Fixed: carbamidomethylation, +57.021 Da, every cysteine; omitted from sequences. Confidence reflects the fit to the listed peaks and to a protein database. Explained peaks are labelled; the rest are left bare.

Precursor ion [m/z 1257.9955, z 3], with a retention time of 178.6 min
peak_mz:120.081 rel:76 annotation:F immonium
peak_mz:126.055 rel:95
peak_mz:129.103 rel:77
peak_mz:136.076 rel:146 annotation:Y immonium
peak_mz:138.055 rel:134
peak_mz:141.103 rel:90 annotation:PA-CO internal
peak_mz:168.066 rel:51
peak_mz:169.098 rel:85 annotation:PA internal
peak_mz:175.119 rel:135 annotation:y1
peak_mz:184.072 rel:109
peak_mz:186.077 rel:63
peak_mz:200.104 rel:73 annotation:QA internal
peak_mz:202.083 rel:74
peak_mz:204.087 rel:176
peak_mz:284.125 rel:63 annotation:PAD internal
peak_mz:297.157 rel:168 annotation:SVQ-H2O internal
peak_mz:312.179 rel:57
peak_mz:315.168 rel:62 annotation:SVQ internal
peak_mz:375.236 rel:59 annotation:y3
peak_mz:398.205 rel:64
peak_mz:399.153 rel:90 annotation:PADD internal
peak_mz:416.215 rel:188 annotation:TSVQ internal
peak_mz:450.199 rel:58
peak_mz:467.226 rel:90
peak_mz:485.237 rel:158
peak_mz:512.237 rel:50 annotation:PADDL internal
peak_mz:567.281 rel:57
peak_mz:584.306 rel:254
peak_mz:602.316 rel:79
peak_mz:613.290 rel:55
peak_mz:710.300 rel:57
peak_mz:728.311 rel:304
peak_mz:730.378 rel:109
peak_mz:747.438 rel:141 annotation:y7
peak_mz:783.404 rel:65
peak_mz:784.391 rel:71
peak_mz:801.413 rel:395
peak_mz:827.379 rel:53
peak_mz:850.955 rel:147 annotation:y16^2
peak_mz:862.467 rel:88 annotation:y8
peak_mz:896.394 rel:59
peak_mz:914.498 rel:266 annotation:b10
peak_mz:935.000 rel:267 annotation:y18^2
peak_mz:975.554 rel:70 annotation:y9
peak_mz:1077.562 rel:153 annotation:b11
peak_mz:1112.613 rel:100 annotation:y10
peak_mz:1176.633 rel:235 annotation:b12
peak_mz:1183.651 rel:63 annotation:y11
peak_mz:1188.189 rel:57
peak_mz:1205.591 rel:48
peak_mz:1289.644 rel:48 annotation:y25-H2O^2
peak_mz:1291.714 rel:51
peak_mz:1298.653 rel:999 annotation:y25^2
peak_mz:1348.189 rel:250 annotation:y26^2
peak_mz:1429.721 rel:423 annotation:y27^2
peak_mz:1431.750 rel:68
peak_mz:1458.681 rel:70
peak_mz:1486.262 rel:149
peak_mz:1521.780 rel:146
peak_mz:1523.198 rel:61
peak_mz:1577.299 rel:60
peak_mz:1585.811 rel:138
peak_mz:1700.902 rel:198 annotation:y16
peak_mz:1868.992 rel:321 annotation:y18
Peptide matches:
* AGSITSVQAVYVPADDLTDPAPATTFAHLDATTVLSR (90%)
Formula: C166H263N43O57
Calculated monoisotopic mass: 3770.9003 Da
Precursor mass error: +17.1 ppm
Cleavages seen: 12 of 36
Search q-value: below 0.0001
Observed mass: 3770.965 Da
Stretches of unproven order: A1-V10, P13-D19, P20-A21, P22-F26, A31-V34, L35-S36

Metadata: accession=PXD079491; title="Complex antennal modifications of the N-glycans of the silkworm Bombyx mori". The sample was prepared from Bombyx mori. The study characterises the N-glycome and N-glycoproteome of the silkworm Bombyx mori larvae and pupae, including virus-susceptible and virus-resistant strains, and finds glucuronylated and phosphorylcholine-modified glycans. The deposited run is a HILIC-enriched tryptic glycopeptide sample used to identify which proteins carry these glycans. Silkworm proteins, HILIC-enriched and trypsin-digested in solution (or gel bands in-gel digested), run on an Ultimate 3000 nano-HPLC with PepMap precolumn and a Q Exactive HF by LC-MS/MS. Recorded for this sample: extract: HILIC glycopeptide enrichment, trypsin in-solution digest. Proteolysis: trypsin. Measured on Q Exactive HF (HCD).